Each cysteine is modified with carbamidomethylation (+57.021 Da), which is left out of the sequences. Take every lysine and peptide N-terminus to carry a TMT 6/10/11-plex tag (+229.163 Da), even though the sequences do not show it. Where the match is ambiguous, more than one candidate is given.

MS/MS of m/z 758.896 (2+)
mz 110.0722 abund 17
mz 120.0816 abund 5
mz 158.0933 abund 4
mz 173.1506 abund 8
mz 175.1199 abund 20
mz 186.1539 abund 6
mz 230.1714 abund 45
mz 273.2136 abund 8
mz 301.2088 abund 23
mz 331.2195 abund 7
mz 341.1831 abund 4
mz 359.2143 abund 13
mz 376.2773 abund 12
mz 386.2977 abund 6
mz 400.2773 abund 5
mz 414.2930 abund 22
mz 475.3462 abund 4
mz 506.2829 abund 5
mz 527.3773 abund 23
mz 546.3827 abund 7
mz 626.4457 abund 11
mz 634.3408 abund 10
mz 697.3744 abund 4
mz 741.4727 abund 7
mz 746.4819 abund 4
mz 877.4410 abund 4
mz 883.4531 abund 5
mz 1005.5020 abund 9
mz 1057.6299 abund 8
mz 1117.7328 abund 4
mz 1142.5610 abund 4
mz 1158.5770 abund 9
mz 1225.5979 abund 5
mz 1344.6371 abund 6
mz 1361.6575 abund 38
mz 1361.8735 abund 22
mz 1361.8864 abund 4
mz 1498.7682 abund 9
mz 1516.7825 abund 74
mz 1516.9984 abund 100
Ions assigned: 175.1199 -> y1, 697.3744 -> y6, 883.4531 -> y7, 1158.5770 -> y9, 359.2143 -> b1, 506.2829 -> b2, 634.3408 -> b3, 877.4410 -> b5, 1005.5020 -> b6, 1142.5610 -> b7, 158.0933 -> y1-17, 1225.5979 -> b8-18, 331.2195 -> a1, 1516.7825 -> precursor, 110.0722 -> immonium H, 120.0816 -> immonium F, 230.1714 -> cleaved tag
Match: EFQWGQHTVR
Conf.: 99%
Lower-ranked matches: n/a
Modified residues: only the fixed ones; Share of listed intensity explained: 41%; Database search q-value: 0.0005; Source protein: Polyribonucleotide nucleotidyltransferase (pnp, Q0KCT4); Position in protein: 10-19; Species: Cupriavidus necator; Residues the ladder does not order: T8-V9

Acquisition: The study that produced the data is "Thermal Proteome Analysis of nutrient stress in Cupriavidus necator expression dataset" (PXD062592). The sample comes from Cupriavidus necator H16. Conditions of this sample: strain: H16; material: cells. The protease here was trypsin. Mass spectrometer: Q Exactive. Peaks come from MaxQuant's processed lists, in which most multiply charged fragments are given as 1+.